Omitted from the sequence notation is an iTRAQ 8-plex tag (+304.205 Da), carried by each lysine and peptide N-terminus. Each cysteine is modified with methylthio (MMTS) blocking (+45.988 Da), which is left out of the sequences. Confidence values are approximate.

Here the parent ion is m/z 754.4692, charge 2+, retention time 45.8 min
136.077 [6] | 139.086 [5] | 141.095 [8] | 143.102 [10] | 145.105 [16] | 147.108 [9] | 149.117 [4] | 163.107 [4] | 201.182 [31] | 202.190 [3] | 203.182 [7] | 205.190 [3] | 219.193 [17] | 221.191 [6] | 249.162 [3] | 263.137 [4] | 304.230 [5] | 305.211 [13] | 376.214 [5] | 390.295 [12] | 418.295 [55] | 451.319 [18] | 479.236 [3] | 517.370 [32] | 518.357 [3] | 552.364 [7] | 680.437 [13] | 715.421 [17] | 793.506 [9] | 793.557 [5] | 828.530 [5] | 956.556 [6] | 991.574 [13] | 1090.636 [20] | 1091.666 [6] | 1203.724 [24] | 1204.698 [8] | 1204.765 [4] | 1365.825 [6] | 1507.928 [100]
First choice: IVYLYTK (confidence 99%)
Modified residues: only the fixed ones | Molecular formula: C59[13C]14H118N14[15N]2O17 | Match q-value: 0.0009 | Observed mass: 1506.924 Da | Residues the ladder does not order: none
Peaks accounted for:
y1	451.32
y2	552.36
y3	715.42
y4	828.53
y5	991.57
y6	1090.64
b1	418.30
b2	517.37
b3	680.44
b4	793.51
a1	390.30
p	1507.93
immonium Y	136.08
whole tag	305.21

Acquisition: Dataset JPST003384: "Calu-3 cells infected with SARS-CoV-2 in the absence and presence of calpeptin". Origin (species): Homo sapiens. The proteins underwent trypsin digestion. Which instrument? TripleTOF 5600.